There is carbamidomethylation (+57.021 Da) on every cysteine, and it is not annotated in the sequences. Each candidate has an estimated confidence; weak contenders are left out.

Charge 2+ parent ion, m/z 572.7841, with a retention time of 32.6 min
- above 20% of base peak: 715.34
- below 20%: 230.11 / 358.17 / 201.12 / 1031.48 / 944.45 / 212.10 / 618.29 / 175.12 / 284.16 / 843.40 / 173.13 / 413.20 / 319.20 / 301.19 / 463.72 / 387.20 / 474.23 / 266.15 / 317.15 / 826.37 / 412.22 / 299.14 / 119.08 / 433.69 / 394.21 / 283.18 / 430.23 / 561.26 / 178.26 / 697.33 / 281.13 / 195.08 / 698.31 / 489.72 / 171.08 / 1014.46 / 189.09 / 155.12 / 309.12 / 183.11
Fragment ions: 175.12: y1 +R | 387.20: y3 +PD | 474.23: y4 +S | 561.26: y5 +S | 618.29: y6 +G | 715.34: y7 +P | 358.17: y7++ | 843.40: y8 +Q | 944.45: y9 +T | 1031.48: y10 +S | 201.12: b2 +IS | 430.23: b4 +TQ | 697.33: y7-H2O | 698.31: y7-NH3 | 826.37: y8-NH3 | 463.72: y9-H2O++ | 1014.46: y10-NH3 | 183.11: b2-H2O | 284.16: b3-H2O | 412.22: b4-H2O | 173.13: a2 | 171.08: int(ST-H2O) | 189.09: int(ST) | 212.10: int(TQ-H2O) | 230.11: int(TQ) | 299.14: int(STQ-H2O) | 317.15: int(STQ)
Suggested sequence: ISTQPGSSPDR 99%
Elemental formula: C46H77N15O19
Precursor error: +1.4 ppm
Matched intensity: 87%
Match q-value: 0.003
Source protein: Outer membrane protein assembly factor BamA (omp1, Q2K8Y0)
Neutral mass: 1143.554 Da
Order not fixed by the main ion series: P9-D10

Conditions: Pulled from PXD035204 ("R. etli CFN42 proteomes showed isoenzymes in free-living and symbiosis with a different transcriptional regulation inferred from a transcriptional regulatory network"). The sample originates from Rhizobium etli CFN 42. The sample: strain: CFN42; material: free-living cells; setting: free-living culture; time: 6 h growth; medium: minimal medium with ammonium chloride and succinate. Proteins were cut into peptides with trypsin. Tandem mass spectra were obtained on LTQ by means of HCD fragmentation.